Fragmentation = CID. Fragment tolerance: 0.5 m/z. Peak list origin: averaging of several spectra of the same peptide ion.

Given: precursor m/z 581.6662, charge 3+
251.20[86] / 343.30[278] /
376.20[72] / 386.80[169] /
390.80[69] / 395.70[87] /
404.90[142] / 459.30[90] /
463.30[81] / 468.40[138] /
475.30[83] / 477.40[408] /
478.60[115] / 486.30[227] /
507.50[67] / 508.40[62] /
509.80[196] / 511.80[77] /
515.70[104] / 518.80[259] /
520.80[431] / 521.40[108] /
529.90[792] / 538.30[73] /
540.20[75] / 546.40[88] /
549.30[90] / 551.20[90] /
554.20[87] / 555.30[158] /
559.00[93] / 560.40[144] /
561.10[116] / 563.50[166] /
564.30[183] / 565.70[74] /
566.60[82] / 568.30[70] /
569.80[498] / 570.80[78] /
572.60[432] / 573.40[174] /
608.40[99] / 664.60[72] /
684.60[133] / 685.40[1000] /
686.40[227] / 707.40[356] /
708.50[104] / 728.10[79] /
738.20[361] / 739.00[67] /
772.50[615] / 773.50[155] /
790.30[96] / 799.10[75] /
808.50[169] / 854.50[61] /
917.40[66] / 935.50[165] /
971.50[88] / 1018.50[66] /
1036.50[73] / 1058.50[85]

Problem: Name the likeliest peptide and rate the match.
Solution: IHFPLVTYSPIVSAAK, near certain, 99%

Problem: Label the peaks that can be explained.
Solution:
376.20  y4
475.30  y5
685.40  y7
343.30  y7(2+)
772.50  y8
386.80  y8(2+)
935.50  y9
468.40  y9(2+)
1036.50  y10
518.80  y10(2+)
568.30  y11(2+)
251.20  b2
608.40  b5
707.40  b6
808.50  b7
404.90  b7(2+)
971.50  b8
486.30  b8(2+)
1058.50  b9
529.90  b9(2+)
684.60  b12(2+)
728.10  b13(2+)
799.10  b15(2+)
917.40  y9-H2O
1018.50  y10-H2O
509.80  y10-H2O(2+)
477.40  b8-H2O(2+)
520.80  b9-H2O(2+)
686.40  y7 M+1
708.50  b6 M+1
773.50  y8 M+1

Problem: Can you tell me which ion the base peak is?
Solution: Ion: y7. m/z: 685.40. Corresponds to the last 7 residues (PIVSAAK), charge 1+.

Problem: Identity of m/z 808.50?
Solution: The identity of the m/z 808.50 peak is b7: the first 7 residues (IHFPLVT), charge 1+.

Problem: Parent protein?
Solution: Tubulin alpha-1 chain (nda2, P04688), residues 269 to 284.